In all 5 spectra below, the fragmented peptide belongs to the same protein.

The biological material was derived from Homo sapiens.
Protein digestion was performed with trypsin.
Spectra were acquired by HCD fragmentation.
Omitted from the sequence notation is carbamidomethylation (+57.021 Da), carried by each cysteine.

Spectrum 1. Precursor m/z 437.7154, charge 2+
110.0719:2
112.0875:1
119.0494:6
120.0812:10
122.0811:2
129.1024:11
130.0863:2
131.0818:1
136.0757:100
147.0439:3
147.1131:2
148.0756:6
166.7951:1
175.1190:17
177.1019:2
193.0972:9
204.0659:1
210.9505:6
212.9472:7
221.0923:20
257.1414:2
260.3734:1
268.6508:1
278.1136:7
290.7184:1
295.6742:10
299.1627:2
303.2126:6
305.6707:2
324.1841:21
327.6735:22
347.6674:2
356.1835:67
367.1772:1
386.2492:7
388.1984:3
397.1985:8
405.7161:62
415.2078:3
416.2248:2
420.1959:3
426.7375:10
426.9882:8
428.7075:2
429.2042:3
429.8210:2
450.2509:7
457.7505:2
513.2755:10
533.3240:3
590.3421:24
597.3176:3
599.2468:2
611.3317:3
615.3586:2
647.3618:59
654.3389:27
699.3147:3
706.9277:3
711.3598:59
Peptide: YGGFM(ox)KR
Confidence: confident, 99%
Peak assignments: 112.0875 immonium R-NH3 | 120.0812 immonium F | 136.0757 immonium Y | 175.1190 y1 | 193.0972 a2 | 221.0923 b2 | 278.1136 b3 | 295.6742 y5-CH4SO^2+ | 299.1627 y4^2+ | 303.2126 y2 | 324.1841 y6-CH4SO^2+ | 327.6735 y5^2+ | 347.6674 y6-NH3^2+ | 356.1835 y6^2+ | 386.2492 y3-CH4SO | 405.7161 p-CH4SO^2+ | 428.7075 p-H2O^2+ | 429.2042 p-NH3^2+ | 450.2509 y3 | 590.3421 y5-CH4SO | 597.3176 y4 | 647.3618 y6-CH4SO | 654.3389 y5 | 711.3598 y6

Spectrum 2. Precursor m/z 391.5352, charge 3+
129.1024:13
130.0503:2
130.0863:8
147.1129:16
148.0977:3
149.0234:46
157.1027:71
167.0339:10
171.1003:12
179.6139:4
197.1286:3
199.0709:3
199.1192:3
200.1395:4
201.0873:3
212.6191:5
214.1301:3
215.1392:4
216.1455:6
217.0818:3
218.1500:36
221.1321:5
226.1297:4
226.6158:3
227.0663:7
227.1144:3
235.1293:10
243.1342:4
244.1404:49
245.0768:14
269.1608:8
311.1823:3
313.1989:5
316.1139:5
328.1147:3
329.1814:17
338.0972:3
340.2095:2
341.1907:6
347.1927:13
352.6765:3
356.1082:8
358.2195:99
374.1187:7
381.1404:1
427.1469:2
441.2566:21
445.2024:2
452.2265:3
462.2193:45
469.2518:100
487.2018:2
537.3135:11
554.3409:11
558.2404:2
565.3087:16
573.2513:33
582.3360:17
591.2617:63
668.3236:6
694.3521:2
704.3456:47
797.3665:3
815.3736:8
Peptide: RSPQLEDEAK
Confidence: confident, 99%
Peak assignments: 129.1024 y1-H2O | 130.0863 y1-NH3 | 147.1129 y1 | 171.1003 b3^2+ | 200.1395 y2-H2O | 201.0873 internal EA | 215.1392 internal LE-CO | 216.1455 a2 | 217.0818 internal ED-CO | 218.1500 y2 | 226.1297 b2-H2O | 226.6158 b4-NH3^2+ | 227.0663 internal ED-H2O | 227.1144 b2-NH3 | 235.1293 b4^2+ | 243.1342 internal LE | 244.1404 b2 | 245.0768 internal ED | 313.1989 a3 | 316.1139 internal DEA | 329.1814 y3-H2O | 341.1907 b3 | 347.1927 y3 | 352.6765 y6^2+ | 356.1082 internal EDE-H2O | 374.1187 internal EDE | 441.2566 a4 | 452.2265 b4-NH3 | 462.2193 y4 | 469.2518 b4 | 487.2018 internal LEDE | 554.3409 a5 | 565.3087 b5-NH3 | 573.2513 y5-H2O | 582.3360 b5 | 591.2617 y5 | 694.3521 b6-NH3 | 704.3456 y6 | 815.3736 y7-NH3

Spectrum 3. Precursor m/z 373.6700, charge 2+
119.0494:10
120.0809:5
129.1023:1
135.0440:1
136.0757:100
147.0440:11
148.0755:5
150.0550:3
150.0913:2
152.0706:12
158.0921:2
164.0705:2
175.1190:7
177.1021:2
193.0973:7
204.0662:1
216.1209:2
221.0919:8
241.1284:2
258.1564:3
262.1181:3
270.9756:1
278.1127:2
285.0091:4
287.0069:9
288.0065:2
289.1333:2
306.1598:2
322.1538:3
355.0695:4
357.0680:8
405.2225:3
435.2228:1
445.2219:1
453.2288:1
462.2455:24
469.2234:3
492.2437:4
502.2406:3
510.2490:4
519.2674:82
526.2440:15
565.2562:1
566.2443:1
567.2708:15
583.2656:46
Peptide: YGGFM(ox)R
Confidence: confident, 99%
Peak assignments: 120.0809 immonium F | 136.0757 immonium Y | 158.0921 y1-NH3 | 175.1190 y1 | 193.0973 a2 | 221.0919 b2 | 258.1564 y2-CH4SO | 262.1181 internal GGF | 278.1127 b3 | 322.1538 y2 | 405.2225 y3-CH4SO | 462.2455 y4-CH4SO | 469.2234 y3 | 519.2674 y5-CH4SO | 526.2440 y4 | 566.2443 y5-NH3 | 583.2656 y5

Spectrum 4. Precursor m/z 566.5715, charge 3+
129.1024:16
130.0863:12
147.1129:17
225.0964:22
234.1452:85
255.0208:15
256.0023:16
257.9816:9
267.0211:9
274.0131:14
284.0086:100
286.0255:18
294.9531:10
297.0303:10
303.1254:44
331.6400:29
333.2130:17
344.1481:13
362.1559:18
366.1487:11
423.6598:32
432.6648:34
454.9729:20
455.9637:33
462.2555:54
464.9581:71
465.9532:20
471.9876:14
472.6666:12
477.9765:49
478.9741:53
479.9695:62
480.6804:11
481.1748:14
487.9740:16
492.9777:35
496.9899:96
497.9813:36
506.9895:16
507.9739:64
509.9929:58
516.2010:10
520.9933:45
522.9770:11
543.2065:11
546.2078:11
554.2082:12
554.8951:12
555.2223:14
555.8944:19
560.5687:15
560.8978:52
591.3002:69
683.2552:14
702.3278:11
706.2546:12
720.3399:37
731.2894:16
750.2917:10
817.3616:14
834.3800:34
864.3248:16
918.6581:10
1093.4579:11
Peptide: SHHQDGSDNEEEVSK
Confidence: confident, 99%
Peak assignments: 129.1024 y1-H2O | 130.0863 y1-NH3 | 147.1129 y1 | 225.0964 b2 | 234.1452 y2 | 303.1254 b5^2+ | 331.6400 b6^2+ | 333.2130 y3 | 344.1481 b3-H2O | 362.1559 b3 | 366.1487 b7-H2O^2+ | 423.6598 b8-H2O^2+ | 432.6648 b8^2+ | 462.2555 y4 | 480.6804 b9-H2O^2+ | 481.1748 b9-NH3^2+ | 554.2082 b10^2+ | 560.5687 p-H2O^3+ | 560.8978 p-NH3^3+ | 591.3002 y5 | 683.2552 b12^2+ | 702.3278 y6-H2O | 720.3399 y6 | 731.2894 b7-H2O | 817.3616 y7-NH3 | 834.3800 y7 | 864.3248 b8 | 1093.4579 y10

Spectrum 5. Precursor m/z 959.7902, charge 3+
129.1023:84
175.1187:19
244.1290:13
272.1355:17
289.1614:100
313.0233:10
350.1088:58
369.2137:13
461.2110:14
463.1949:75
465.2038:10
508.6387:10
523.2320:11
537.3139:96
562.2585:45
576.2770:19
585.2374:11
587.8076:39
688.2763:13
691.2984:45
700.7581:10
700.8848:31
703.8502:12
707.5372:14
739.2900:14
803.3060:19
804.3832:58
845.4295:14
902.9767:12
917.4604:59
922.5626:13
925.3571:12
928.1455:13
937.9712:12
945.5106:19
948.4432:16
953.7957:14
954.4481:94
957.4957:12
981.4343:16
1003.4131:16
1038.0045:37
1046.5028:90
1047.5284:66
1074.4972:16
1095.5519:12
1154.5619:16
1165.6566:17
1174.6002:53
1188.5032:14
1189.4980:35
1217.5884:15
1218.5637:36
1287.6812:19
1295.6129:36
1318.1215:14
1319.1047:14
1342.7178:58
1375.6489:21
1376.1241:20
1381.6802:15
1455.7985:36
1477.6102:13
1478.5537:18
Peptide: KDAEEDDSLANSSDLLKELLETGDNR
Confidence: confident, 99%
Peak assignments: 175.1187 y1 | 244.1290 b2 | 272.1355 y2-NH3 | 289.1614 y2 | 461.2110 y4 | 562.2585 y5 | 587.8076 y10^2+ | 688.2763 b6 | 691.2984 y6 | 700.8848 y12^2+ | 739.2900 b14^2+ | 803.3060 b7 | 804.3832 y7 | 845.4295 y15^2+ | 917.4604 y8 | 937.9712 y17^2+ | 953.7957 p-H2O^3+ | 1003.4131 b9 | 1046.5028 y9 | 1095.5519 y20^2+ | 1174.6002 y10 | 1188.5032 b11 | 1217.5884 y22^2+ | 1287.6812 y11 | 1477.6102 b14

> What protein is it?
Proenkephalin-A (PENK, P01210).

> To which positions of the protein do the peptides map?
YGGFMKR (100-106), KDAEEDDSLANSSDLLKELLETGDNR (142-167), SHHQDGSDNEEEVSK (170-184), YGGFMR (186-191), RSPQLEDEAK (195-204).

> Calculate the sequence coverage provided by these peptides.
64 out of 267 residues (24%).